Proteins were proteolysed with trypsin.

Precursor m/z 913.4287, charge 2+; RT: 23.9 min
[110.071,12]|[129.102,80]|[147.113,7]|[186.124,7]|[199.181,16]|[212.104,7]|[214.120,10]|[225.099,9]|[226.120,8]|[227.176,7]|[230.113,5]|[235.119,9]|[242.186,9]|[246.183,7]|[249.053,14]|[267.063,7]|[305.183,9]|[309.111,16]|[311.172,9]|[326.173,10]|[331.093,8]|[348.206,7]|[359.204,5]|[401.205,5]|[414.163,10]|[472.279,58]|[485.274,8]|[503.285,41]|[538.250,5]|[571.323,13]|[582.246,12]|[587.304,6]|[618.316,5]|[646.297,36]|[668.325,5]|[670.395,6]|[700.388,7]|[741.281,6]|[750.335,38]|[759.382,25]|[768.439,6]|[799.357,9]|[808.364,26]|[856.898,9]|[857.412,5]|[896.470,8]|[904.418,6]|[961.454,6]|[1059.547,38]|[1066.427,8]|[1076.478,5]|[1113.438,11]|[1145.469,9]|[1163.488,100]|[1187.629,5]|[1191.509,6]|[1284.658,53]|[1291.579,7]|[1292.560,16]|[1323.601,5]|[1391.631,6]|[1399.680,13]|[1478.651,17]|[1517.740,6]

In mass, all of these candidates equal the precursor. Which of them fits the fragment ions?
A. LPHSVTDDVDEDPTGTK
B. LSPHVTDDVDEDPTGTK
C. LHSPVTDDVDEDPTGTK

A - LPHSVTDDVDEDPTGTK. Number of matched b and y ions: 13 for A, 10 for B and 10 for C.

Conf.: very strong
Explained peaks: 110.07 immonium H; 129.10 y1-H2O; 147.11 y1; 305.18 y3; 348.21 b3; 485.27 y5-H2O; 503.29 y5; 618.32 y6; 799.36 y15-H2O++; 808.36 y15++; 856.90 y16++; 904.42 precursor-H2O++; 961.45 y9; 1076.48 y10; 1191.51 y11; 1292.56 y12; 1323.60 b12; 1391.63 y13; 1478.65 y14